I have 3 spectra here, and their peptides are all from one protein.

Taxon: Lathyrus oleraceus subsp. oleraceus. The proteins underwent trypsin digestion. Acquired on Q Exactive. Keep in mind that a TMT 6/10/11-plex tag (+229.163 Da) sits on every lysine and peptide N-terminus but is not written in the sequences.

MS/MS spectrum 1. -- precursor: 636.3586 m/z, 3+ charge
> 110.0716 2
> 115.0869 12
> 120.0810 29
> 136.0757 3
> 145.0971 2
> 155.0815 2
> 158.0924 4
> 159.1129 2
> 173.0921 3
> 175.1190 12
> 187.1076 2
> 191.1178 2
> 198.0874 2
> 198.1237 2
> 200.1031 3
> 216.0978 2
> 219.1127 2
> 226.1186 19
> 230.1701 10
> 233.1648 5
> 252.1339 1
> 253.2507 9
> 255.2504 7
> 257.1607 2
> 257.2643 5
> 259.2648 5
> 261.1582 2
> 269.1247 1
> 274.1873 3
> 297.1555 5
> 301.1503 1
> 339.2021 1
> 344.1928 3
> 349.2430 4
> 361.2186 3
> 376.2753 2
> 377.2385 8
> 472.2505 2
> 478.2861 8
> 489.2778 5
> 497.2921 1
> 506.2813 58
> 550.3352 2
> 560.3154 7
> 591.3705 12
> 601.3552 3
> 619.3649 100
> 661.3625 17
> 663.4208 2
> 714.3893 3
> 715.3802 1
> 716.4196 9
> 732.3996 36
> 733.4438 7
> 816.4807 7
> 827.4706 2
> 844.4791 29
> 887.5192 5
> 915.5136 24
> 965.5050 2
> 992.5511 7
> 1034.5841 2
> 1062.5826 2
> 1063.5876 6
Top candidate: FELPQAFIATAQSVR
Confidence: confident
Labelled peaks:
> 110.0716 2 n/a
> 115.0869 12 n/a
> 120.0810 29 imm. F
> 136.0757 3 n/a
> 145.0971 2 internal AT-CO
> 155.0815 2 internal AT-H2O
> 158.0924 4 y1-NH3
> 159.1129 2 internal SV-CO
> 173.0921 3 internal AT
> 175.1190 12 y1
> 187.1076 2 internal SV
> 191.1178 2 internal AF-CO
> 198.0874 2 internal QS-H2O
> 198.1237 2 internal PQ-CO
> 200.1031 3 internal QA
> 216.0978 2 internal QS
> 219.1127 2 internal AF
> 226.1186 19 internal PQ
> 230.1701 10 intact tag
> 233.1648 5 internal FI-CO
> 252.1339 1 n/a
> 253.2507 9 n/a
> 255.2504 7 n/a
> 257.1607 2 y2-NH3
> 257.2643 5 n/a
> 259.2648 5 n/a
> 261.1582 2 internal FI
> 269.1247 1 n/a
> 274.1873 3 y2
> 297.1555 5 internal PQA
> 301.1503 1 internal TAQ
> 339.2021 1 internal LPQ
> 344.1928 3 y3-NH3
> 349.2430 4 a1
> 361.2186 3 y3
> 376.2753 2 n/a
> 377.2385 8 b1
> 472.2505 2 y4-NH3
> 478.2861 8 a2
> 489.2778 5 y4
> 497.2921 1 n/a
> 506.2813 58 b2
> 550.3352 2 n/a
> 560.3154 7 y5
> 591.3705 12 a3
> 601.3552 3 b3-H2O
> 619.3649 100 b3
> 661.3625 17 y6
> 663.4208 2 n/a
> 714.3893 3 y7-H2O
> 715.3802 1 y7-NH3
> 716.4196 9 b4
> 732.3996 36 y7
> 733.4438 7 n/a
> 816.4807 7 a5
> 827.4706 2 y8-H2O
> 844.4791 29 b5
> 887.5192 5 a6
> 915.5136 24 b6
> 965.5050 2 n/a
> 992.5511 7 y9
> 1034.5841 2 a7
> 1062.5826 2 b7
> 1063.5876 6 y10

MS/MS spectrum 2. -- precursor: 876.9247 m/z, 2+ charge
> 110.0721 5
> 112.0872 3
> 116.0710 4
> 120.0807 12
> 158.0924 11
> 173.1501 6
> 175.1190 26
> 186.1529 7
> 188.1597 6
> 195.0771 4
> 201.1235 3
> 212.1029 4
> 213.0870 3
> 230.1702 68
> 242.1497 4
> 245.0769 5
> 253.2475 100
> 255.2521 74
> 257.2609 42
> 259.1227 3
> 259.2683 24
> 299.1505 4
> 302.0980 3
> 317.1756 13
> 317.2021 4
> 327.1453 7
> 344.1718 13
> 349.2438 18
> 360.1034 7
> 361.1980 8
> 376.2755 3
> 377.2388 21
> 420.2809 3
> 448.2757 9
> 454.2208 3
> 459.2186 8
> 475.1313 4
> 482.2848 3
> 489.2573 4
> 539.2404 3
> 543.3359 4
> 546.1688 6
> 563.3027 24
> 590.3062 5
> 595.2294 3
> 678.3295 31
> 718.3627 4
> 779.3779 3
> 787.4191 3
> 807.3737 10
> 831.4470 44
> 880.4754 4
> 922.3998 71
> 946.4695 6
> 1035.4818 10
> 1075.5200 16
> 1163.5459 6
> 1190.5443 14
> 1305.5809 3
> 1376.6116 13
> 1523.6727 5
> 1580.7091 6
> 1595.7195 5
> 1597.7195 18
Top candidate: FADDEDLQTQWR
Confidence: confident
Labelled peaks:
> 110.0721 5 n/a
> 112.0872 3 imm. R-NH3
> 116.0710 4 n/a
> 120.0807 12 imm. F
> 158.0924 11 y1-NH3
> 173.1501 6 n/a
> 175.1190 26 y1
> 186.1529 7 n/a
> 188.1597 6 n/a
> 195.0771 4 n/a
> 201.1235 3 n/a
> 212.1029 4 n/a
> 213.0870 3 n/a
> 230.1702 68 intact tag
> 242.1497 4 internal LQ
> 245.0769 5 internal DE
> 253.2475 100 n/a
> 255.2521 74 n/a
> 257.2609 42 n/a
> 259.1227 3 n/a
> 259.2683 24 n/a
> 299.1505 4 n/a
> 302.0980 3 internal ADD
> 317.1756 13 n/a
> 317.2021 4 n/a
> 327.1453 7 n/a
> 344.1718 13 y2-NH3
> 349.2438 18 a1
> 360.1034 7 internal DDE
> 361.1980 8 y2
> 376.2755 3 n/a
> 377.2388 21 b1
> 420.2809 3 a2
> 448.2757 9 b2
> 454.2208 3 n/a
> 459.2186 8 n/a
> 475.1313 4 internal DDED
> 482.2848 3 n/a
> 489.2573 4 y3
> 539.2404 3 n/a
> 543.3359 4 n/a
> 546.1688 6 n/a
> 563.3027 24 b3
> 590.3062 5 y4
> 595.2294 3 n/a
> 678.3295 31 b4
> 718.3627 4 y5
> 779.3779 3 a5
> 787.4191 3 n/a
> 807.3737 10 b5
> 831.4470 44 y6
> 880.4754 4 n/a
> 922.3998 71 b6
> 946.4695 6 y7
> 1035.4818 10 b7
> 1075.5200 16 y8
> 1163.5459 6 b8
> 1190.5443 14 y9
> 1305.5809 3 y10
> 1376.6116 13 y11
> 1523.6727 5 n/a
> 1580.7091 6 n/a
> 1595.7195 5 n/a
> 1597.7195 18 n/a

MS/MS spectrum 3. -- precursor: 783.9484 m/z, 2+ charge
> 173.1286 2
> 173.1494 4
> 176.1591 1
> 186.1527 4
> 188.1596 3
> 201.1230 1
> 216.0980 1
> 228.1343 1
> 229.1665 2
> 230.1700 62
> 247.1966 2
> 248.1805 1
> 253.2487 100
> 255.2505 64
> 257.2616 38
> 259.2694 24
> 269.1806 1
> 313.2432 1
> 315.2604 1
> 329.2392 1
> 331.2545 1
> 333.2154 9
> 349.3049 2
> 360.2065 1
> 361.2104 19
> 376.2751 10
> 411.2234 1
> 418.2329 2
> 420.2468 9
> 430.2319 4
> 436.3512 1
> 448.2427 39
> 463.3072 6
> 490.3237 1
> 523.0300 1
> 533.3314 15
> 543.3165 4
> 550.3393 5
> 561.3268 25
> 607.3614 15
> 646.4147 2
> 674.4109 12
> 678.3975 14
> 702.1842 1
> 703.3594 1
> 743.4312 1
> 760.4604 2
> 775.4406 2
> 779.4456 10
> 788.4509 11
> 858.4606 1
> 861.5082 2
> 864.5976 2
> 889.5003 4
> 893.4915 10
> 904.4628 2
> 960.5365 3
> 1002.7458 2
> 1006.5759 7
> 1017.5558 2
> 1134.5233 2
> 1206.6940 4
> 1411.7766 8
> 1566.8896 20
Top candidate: MSILNTAGSSK
Confidence: confident
Labelled peaks:
> 173.1286 2 n/a
> 173.1494 4 n/a
> 176.1591 1 n/a
> 186.1527 4 n/a
> 188.1596 3 n/a
> 201.1230 1 n/a
> 216.0980 1 internal AGS
> 228.1343 1 n/a
> 229.1665 2 n/a
> 230.1700 62 intact tag
> 247.1966 2 n/a
> 248.1805 1 n/a
> 253.2487 100 n/a
> 255.2505 64 n/a
> 257.2616 38 n/a
> 259.2694 24 n/a
> 269.1806 1 n/a
> 313.2432 1 n/a
> 315.2604 1 n/a
> 329.2392 1 n/a
> 331.2545 1 n/a
> 333.2154 9 a1
> 349.3049 2 n/a
> 360.2065 1 n/a
> 361.2104 19 b1
> 376.2751 10 y1
> 411.2234 1 n/a
> 418.2329 2 n/a
> 420.2468 9 a2
> 430.2319 4 b2-H2O
> 436.3512 1 n/a
> 448.2427 39 b2
> 463.3072 6 y2
> 490.3237 1 n/a
> 523.0300 1 n/a
> 533.3314 15 a3
> 543.3165 4 b3-H2O
> 550.3393 5 y3
> 561.3268 25 b3
> 607.3614 15 y4
> 646.4147 2 a4
> 674.4109 12 b4
> 678.3975 14 y5
> 702.1842 1 n/a
> 703.3594 1 n/a
> 743.4312 1 n/a
> 760.4604 2 a5
> 775.4406 2 p-NH3^2
> 779.4456 10 y6
> 788.4509 11 b5
> 858.4606 1 n/a
> 861.5082 2 a6
> 864.5976 2 n/a
> 889.5003 4 b6
> 893.4915 10 y7
> 904.4628 2 n/a
> 960.5365 3 b7
> 1002.7458 2 n/a
> 1006.5759 7 y8
> 1017.5558 2 b8
> 1134.5233 2 n/a
> 1206.6940 4 y10
> 1411.7766 8 n/a
> 1566.8896 20 p

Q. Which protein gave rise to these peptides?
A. Alpha-1,4 glucan phosphorylase (KIW84_011729, A0A9D5BFS4, Pisum sativum).

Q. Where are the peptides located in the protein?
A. FELPQAFIATAQSVR (116-130), FADDEDLQTQWR (681-692), MSILNTAGSSK (962-972).

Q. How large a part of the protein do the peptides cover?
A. 4% of the sequence (38 out of 995 residues).